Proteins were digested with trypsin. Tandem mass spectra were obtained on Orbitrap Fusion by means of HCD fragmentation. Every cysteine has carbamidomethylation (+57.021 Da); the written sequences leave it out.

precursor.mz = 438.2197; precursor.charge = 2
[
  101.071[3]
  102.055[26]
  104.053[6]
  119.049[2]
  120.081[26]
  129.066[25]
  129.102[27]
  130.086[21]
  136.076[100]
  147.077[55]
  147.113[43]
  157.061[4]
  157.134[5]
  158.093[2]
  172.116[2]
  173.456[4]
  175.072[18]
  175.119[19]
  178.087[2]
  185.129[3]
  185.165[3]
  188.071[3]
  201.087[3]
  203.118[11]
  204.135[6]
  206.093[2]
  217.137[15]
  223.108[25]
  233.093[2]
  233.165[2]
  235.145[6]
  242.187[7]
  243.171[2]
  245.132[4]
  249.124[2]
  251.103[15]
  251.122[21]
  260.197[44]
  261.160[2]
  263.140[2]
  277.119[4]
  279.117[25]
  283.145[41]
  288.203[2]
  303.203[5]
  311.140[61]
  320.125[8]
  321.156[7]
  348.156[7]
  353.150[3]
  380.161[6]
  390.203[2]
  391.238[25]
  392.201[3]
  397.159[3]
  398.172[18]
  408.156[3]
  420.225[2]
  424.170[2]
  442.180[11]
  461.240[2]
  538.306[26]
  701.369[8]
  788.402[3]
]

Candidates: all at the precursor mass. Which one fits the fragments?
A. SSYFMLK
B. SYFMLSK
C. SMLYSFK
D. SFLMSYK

SSYFMLK, option A.

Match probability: 99%
Fragment matches:
imm. M	104.05
imm. F	120.08
y1-H2O	129.10
y1-NH3	130.09
imm. Y	136.08
a2	147.08
y1	147.11
b2-H2O	157.06
b2	175.07
ML-CO internal	217.14
SY-CO internal	223.11
SY-H2O internal	233.09
y2-H2O	242.19
y2-NH3	243.17
ML internal	245.13
SY internal	251.10
FM-CO internal	251.12
y2	260.20
FM internal	279.12
YF-CO internal	283.15
YF internal	311.14
b3-H2O	320.13
SYF-H2O internal	380.16
y3	391.24
FML internal	392.20
SYF internal	398.17
YFM internal	442.18
y4	538.31
y5	701.37
y6	788.40